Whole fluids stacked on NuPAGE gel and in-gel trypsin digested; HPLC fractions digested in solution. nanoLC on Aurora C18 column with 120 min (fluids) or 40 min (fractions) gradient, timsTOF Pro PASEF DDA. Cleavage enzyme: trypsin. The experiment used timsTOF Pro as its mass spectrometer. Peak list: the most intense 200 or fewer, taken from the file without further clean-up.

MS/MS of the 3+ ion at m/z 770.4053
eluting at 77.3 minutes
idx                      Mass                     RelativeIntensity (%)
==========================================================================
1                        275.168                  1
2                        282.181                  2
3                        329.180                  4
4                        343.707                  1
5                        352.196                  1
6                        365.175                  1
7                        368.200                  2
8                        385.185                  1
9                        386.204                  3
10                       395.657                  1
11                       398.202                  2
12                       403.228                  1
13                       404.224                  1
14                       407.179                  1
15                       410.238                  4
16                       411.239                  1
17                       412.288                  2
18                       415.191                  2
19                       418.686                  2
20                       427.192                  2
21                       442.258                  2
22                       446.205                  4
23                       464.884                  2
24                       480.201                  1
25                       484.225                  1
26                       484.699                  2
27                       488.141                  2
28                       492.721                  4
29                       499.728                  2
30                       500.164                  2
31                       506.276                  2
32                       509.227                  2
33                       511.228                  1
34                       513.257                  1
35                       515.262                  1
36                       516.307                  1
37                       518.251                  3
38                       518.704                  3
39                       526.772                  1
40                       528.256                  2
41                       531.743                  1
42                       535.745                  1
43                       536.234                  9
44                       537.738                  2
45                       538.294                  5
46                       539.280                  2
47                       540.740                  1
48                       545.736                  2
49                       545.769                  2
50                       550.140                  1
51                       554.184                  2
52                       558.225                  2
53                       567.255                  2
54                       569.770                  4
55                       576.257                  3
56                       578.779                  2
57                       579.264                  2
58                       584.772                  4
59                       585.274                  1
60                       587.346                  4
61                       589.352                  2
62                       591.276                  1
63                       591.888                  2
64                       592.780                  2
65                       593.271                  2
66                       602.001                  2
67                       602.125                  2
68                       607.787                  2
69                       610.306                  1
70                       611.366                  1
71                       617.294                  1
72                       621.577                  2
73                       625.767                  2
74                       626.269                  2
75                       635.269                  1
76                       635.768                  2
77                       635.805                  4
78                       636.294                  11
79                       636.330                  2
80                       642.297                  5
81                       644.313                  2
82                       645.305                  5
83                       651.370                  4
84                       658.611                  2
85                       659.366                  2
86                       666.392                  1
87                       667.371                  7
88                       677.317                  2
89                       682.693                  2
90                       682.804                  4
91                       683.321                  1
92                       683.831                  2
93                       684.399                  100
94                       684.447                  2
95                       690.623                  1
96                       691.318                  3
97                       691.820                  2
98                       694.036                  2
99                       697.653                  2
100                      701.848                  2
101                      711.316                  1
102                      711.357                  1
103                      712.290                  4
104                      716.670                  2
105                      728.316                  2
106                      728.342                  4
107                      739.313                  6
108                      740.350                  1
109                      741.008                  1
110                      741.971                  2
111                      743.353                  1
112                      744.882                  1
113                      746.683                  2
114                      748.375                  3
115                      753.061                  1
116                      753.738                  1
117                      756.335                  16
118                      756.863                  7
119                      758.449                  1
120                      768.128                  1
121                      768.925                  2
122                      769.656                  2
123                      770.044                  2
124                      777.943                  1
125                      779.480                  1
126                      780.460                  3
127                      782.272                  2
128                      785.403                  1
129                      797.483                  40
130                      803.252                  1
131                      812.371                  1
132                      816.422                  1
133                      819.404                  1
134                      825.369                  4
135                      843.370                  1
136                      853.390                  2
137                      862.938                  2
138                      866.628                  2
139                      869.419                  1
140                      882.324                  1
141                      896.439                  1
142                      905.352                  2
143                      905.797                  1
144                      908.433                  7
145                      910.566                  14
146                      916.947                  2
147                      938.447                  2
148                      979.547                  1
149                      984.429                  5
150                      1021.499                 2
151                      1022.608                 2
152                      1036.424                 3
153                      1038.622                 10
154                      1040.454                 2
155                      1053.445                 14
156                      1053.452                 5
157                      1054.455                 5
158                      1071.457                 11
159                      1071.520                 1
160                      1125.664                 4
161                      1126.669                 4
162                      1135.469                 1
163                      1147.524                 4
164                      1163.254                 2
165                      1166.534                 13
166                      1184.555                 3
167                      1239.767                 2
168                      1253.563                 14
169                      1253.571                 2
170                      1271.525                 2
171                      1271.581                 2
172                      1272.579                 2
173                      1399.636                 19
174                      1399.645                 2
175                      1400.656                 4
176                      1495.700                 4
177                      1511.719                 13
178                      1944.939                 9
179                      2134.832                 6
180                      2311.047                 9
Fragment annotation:
684.399 y6
797.483 y7
756.335 b6
910.566 y8
1253.563 b11-H2O
1166.534 b10-H2O
636.294 b11++
1071.457 b9
1038.622 y9
536.234 b9++
667.371 y6-NH3
756.863 b13++
739.313 b6-NH3
984.429 b8
1054.455 b9-H2O isotope
538.294 int. PALQQ
642.297 b5
1053.452 b9-H2O
1125.664 y10
1126.669 y10 isotope
1400.656 b12 isotope
728.342 a6
587.346 y5
1495.700 b13-NH3
329.180 int. ISQ
410.238 int. PALQ
492.721 b8++
1184.555 b10
691.318 b12-H2O++
386.204 y3-NH3
780.460 y7-NH3
1399.645 b12
418.686 b7-NH3++
592.780 b10++
853.390 b7
1271.581 b11
427.192 b7++
282.181 int. LPA
691.820 b12-H2O++ isotope
1272.579 b11 isotope
528.256 int. NIYH
611.366 y11-NH3++
275.168 y2
480.201 int. HNPM
411.239 int. PALQ isotope
516.307 y4
403.228 y3
Proposed sequence: NNIYHNPMSISQILPALQQK (0.99)
PTMs: none | Calculated monoisotopic mass: 2308.1998 Da | Precursor error: -2.5 ppm | Explained intensity: 54% | Source protein: Transcobalamin II (tcn2, A0A8C9XW18) | Location: 294-313 | Order not shown by the fragments: N1-H5, Q19-K20